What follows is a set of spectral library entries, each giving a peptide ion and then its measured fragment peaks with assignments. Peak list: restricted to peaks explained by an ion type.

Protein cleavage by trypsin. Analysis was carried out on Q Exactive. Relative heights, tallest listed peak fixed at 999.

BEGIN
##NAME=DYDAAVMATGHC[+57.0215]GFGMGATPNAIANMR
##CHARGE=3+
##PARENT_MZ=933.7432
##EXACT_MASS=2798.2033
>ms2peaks
[104.053,26][immonium M]  [110.072,128][immonium H]  [120.081,39][immonium F]  [136.076,130][immonium Y]  [143.083,14][int(AA)]
[143.118,16][int(AV-CO)]  [159.076,35][int(TG)]  [167.093,38][int(GH-CO)]  [171.113,35][int(AV)]  [175.119,102][y1]
[187.072,91][int(DA)]  [189.069,20][int(GM)]  [195.088,39][int(GH)]  [212.103,81][int(PN)]  [242.150,22][int(AAV)]
[246.091,21][int(NM)]  [251.103,573][a2]  [258.108,139][int(DAA)]  [279.098,302][b2]  [283.140,138][int(PNA)]
[289.133,16][y2-NH3]  [296.135,29][int(TGH)]  [298.097,15][int(HC[+57.0215])]  [350.135,41][int(YDA)]  [355.121,26][int(GHC[+57.0215])]
[357.179,33][int(DAAV)]  [376.113,16][b3-H2O]  [384.190,20][int(ATPN)]  [394.126,389][b3]  [396.225,15][int(PNAI)]
[403.171,20][y3-NH3]  [420.199,43][y3]  [465.163,177][b4]  [474.206,16][y4-NH3]  [491.241,208][y4]
[508.204,23][a5]  [536.198,203][b5]  [604.328,92][y5]  [635.267,71][b6]  [675.362,86][y6]
[772.381,21][y7-NH3]  [789.416,107][y7]  [869.419,28][y8-NH3]  [886.457,999][y8]  [987.506,208][y9]
[1058.541,33][y10]  [1115.563,296][y11]  [1246.612,32][y12]  [1303.635,124][y13]  [1667.729,150][y16]
END
Estimated confidence: 0.99

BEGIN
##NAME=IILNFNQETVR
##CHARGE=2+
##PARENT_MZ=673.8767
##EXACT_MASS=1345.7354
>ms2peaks
[101.071,12][immonium Q]  [112.087,11][immonium R-NH3]  [120.081,91][immonium F]  [158.093,27][y1-NH3]  [173.129,23][int(TV-CO)]
[175.120,211][y1]  [183.113,83][int(TV-H2O)]  [199.181,999][a2]  [200.140,39][int(LN-CO)]  [201.124,14][int(TV)]
[227.176,459][b2]  [228.135,152][int(LN)]  [234.125,53][int(NF-CO)]  [243.110,39][int(NQ)]  [257.161,18][y2-NH3]
[258.109,19][int(QE)]  [262.120,63][int(NF)]  [274.189,50][y2]  [340.261,27][b3]  [341.221,32][int(ILN)]
[358.211,14][y3-NH3]  [372.155,17][int(NQE)]  [375.239,118][y3]  [376.162,15][int(NFN)]  [486.270,17][y4-H2O]
[504.280,95][y4]  [519.219,10][int(FNQE)]  [614.325,15][y5-H2O]  [615.313,53][y5-NH3]  [632.338,129][y5]
[729.354,80][y6-NH3]  [746.381,345][y6]  [876.430,28][y7-NH3]  [893.450,446][y7]  [990.461,142][y8-NH3]
[1007.492,740][y8]  [1102.561,18][y9-H2O]  [1103.551,143][y9-NH3]  [1120.574,965][y9]  [1233.662,76][y10]
END
Estimated confidence: 0.99

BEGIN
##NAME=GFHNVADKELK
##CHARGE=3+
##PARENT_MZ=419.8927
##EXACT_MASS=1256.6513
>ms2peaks
[101.108,12][immonium K]  [110.072,999][immonium H]  [120.081,744][immonium F]  [129.103,687][y1-H2O]  [130.087,304][y1-NH3]
[147.113,266][y1]  [177.102,405][a2]  [205.097,27][b2]  [240.136,44][int(KE-H2O)]  [242.187,31][y2-H2O]
[244.130,66][int(DK)]  [252.110,280][int(HN)]  [258.147,26][int(KE)]  [260.198,156][y2]  [285.135,40][int(FH)]
[315.166,24][int(ADK)]  [324.146,161][b3-H2O]  [342.156,185][b3]  [351.179,75][int(HNV)]  [351.862,15][y9+++]
[355.163,70][int(DKE-H2O)]  [371.230,149][y3-H2O]  [373.173,76][int(DKE)]  [389.241,54][y3]  [422.214,24][int(HNVA)]
[428.205,49][a4]  [439.175,12][b4-NH3]  [444.211,57][int(ADKE)]  [456.199,199][b4]  [486.256,39][int(DKEL)]
[517.336,82][y4]  [527.286,287][y9++]  [555.270,76][b5]  [626.305,13][b6]  [632.366,51][y5]
[703.401,81][y6]
END
Estimated confidence: 0.99

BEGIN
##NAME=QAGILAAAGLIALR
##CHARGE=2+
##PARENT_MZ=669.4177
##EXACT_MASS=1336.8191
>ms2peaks
[101.070,80][a1]  [115.087,13][int(AA-CO)]  [143.081,13][int(AA)]  [143.118,221][int(GI-CO)]  [157.134,31][int(LA-CO)]
[158.092,28][y1-NH3]  [171.113,16][int(GI)]  [172.108,198][a2]  [175.119,235][y1]  [182.093,146][b2-H2O]
[183.076,123][b2-NH3]  [185.129,70][int(LA)]  [200.103,409][b2]  [227.176,16][int(IL)]  [239.114,188][b3-H2O]
[240.097,84][b3-NH3]  [242.150,118][int(AGI)]  [256.167,22][int(LAA)]  [257.124,309][b3]  [271.140,40][int(AAAG)]
[271.176,38][y2-NH3]  [284.197,66][int(GIL)]  [288.202,34][y2]  [298.211,11][int(ILA)]  [313.187,143][int(AAGL)]
[327.202,13][int(LAAA)]  [342.213,107][y3-NH3]  [352.199,155][b4-H2O]  [353.181,293][b4-NH3]  [355.233,87][int(AGIL)]
[359.240,87][y3]  [370.210,83][b4]  [455.300,24][y4-NH3]  [465.282,49][b5-H2O]  [466.266,103][b5-NH3]
[472.326,41][y4]  [536.318,29][b6-H2O]  [537.306,39][b6-NH3]  [585.407,33][y5]  [642.431,255][y6]
[713.465,381][y7]  [784.504,637][y8]  [855.542,999][y9]  [968.625,990][y10]  [1081.714,96][y11]
[1138.731,505][y12]  [1209.760,33][y13]
END
Estimated confidence: 0.99